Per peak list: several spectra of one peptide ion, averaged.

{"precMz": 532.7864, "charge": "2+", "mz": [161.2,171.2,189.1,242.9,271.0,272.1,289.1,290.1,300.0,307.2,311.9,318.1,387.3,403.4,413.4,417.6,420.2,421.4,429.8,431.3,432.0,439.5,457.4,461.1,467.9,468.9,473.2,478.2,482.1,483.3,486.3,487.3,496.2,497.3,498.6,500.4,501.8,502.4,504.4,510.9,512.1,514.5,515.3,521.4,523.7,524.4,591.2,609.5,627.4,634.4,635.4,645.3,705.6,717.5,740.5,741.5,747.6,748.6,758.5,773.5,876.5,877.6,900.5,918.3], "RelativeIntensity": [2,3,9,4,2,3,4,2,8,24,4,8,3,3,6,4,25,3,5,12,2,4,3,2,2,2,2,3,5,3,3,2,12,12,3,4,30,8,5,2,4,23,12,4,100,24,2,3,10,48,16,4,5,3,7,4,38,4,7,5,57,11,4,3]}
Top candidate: TSELTLIC[Carbamidomethyl]K - 99%
Modified residues: carbamidomethylation on C8
Formula: C45H81N11O16S
Matched intensity: 62%
From protein: Uncharacterized protein C3B9.05 (SPBC3B9.05, O43034)
Residues the ladder does not order: T1-S2, T5-L6, C8-K9
Peak identities:
161.2,a2
171.2,b2-H2O
189.1,b2
307.2,y2
318.1,b3
420.2,y3
421.4,y3 13C
431.3,b4
523.7,parent-H2O(2+)
627.4,b6-H2O
634.4,y5
635.4,y5 13C
645.3,b6
740.5,b7-H2O
741.5,b7-H2O 13C
747.6,y6
748.6,y6 13C
758.5,b7
876.5,y7
877.6,y7 13C
900.5,b8-H2O

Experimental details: Sample species: Schizosaccharomyces pombe. Fragmentation method: CID. Fragment m/z values are accurate only to about 0.5.